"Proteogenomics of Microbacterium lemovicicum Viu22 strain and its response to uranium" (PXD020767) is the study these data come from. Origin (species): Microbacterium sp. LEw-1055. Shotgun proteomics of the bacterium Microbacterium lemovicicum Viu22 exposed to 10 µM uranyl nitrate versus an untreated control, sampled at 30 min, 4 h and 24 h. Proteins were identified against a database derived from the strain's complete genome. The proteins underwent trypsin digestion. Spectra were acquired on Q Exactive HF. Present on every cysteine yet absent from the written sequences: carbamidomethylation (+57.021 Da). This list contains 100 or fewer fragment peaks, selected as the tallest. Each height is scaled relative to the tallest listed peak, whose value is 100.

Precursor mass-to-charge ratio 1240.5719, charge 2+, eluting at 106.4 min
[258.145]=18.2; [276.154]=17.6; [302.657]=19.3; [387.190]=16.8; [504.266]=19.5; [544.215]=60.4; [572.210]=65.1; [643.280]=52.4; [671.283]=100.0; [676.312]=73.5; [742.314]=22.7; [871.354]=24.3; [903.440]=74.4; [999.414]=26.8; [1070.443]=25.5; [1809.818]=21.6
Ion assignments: 276.154 -> y_2 +EK, 504.266 -> y_4 +VE, 676.312 -> y_6 +GD, 903.440 -> y_9 +GGI, 572.210 -> b_5, 671.283 -> b_6 +V, 742.314 -> b_7 +A, 871.354 -> b_8 +E, 999.414 -> b_9 +Q, 1070.443 -> b_10 +A, 258.145 -> y_2-H2O, 387.190 -> y_3-H2O, 544.215 -> a_5, 643.280 -> a_6
Proposed sequence: GDFDHVAEQAFFNVGGIGDVEEK
How sure: high, 90%
Calculated monoisotopic mass: 2479.1292 Da
Bonds covered: 10 of 22
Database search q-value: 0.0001
Observed mass: 2479.129 Da